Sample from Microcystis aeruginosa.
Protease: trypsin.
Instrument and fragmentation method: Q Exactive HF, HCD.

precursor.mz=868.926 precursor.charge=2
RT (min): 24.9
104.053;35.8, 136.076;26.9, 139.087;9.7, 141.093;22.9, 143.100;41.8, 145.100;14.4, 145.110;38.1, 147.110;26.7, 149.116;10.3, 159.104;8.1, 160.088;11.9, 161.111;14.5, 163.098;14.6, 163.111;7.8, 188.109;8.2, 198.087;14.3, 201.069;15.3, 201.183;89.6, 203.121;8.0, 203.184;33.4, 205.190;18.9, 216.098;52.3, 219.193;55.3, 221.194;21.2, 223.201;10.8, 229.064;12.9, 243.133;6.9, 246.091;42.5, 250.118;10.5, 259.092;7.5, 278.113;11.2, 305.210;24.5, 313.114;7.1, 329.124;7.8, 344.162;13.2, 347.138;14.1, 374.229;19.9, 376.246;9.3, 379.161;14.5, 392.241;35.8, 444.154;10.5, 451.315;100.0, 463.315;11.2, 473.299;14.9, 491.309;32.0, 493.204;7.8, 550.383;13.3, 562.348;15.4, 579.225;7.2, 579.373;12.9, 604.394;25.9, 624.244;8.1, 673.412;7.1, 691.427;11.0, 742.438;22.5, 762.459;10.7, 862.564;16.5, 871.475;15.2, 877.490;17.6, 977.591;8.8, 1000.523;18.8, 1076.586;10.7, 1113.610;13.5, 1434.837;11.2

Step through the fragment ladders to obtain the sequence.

In neutral form, the 2+ precursor at m/z 868.926 has a mass of 1735.837 Da.

Reading from the C-terminal end, the y series starts at water plus a proton (19.018):
y1 451.315: +432.297 = K(+304.21)
y2 579.373: +128.058 = Q
y3 742.438: +163.065 = Y
y4 871.475: +129.037 = E
y5 1000.523: +129.048 = E
y6 1113.610: +113.087 = L/I
Difference between MH+ and the last y ion: 623.23 = an unresolved gap

Starting from a proton (1.007), the b series reads from the N-terminus:
b2 246.091: +245.084 = possibly M + N
b3 347.138: +101.047 = T
b5 624.244: +277.106 = possibly N + Y

Reading, N- to C-terminus: [gap 245.084]T[gap 277.106]LEEYQK[+304.2054] (unresolved stretches are given as masses). L is written for L/I.

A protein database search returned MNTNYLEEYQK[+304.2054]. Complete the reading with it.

245.084 Da is MN, whose residues add up to 245.083.
277.106 Da is NY, whose residues add up to 277.106.
The whole peptide comes to 1735.839 Da, against 1735.837 measured.

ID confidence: 99%
Labelled peaks: 451.315 = y1, 579.373 = y2, 742.438 = y3, 871.475 = y4, 1000.523 = y5, 1113.610 = y6, 246.091 = b2, 347.138 = b3, 624.244 = b5, 562.348 = y2-NH3, 229.064 = b2-NH3, 329.124 = b3-H2O, 444.154 = b4-NH3, 379.161 = internal TNY, 493.204 = internal NTNY, 104.053 = immonium M, 136.076 = immonium Y, 305.210 = intact tag